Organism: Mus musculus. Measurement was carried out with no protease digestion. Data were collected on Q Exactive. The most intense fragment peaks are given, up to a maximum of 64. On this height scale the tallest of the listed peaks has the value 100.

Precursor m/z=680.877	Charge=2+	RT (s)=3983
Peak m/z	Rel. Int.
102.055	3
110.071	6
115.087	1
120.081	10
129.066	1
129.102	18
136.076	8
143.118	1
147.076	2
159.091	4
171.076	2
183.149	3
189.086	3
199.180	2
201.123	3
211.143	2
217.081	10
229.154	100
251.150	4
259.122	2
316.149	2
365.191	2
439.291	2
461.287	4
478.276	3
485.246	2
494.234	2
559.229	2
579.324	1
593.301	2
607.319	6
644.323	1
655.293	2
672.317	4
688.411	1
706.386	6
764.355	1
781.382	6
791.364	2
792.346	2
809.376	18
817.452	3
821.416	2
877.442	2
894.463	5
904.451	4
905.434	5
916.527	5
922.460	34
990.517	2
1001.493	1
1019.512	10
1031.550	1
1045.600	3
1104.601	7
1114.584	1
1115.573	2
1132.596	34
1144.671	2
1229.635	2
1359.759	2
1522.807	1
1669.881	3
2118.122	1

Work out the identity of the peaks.
102.055: imm(E), 110.071: imm(H), 189.086: a_2, 211.143: y_2-H2O, 217.081: b_2, 229.154: y_2, 251.150: LH internal, 316.149: b_3, 365.191: NLH internal, 439.291: y_4, 461.287: LHLP internal, 478.276: NLHL internal, 494.234: ENLH internal, 559.229: b_5, 644.323: a_6, 655.293: b_6-NH3, 672.317: b_6, 781.382: a_7, 791.364: b_7-H2O, 792.346: b_7-NH3, 809.376: b_7, 894.463: a_8, 904.451: b_8-H2O, 905.434: b_8-NH3, 922.460: b_8, 1001.493: b_9-H2O, 1019.512: b_9, 1045.600: y_9, 1104.601: a_10, 1114.584: b_10-H2O, 1115.573: b_10-NH3, 1132.596: b_10, 1144.671: y_10

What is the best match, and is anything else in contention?
TDVENLHLPLPL (prob. 99%)

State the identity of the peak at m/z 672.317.
The ion observed at m/z 672.317 is b_6. It represents the first 6 residues (TDVENL), charge 1+.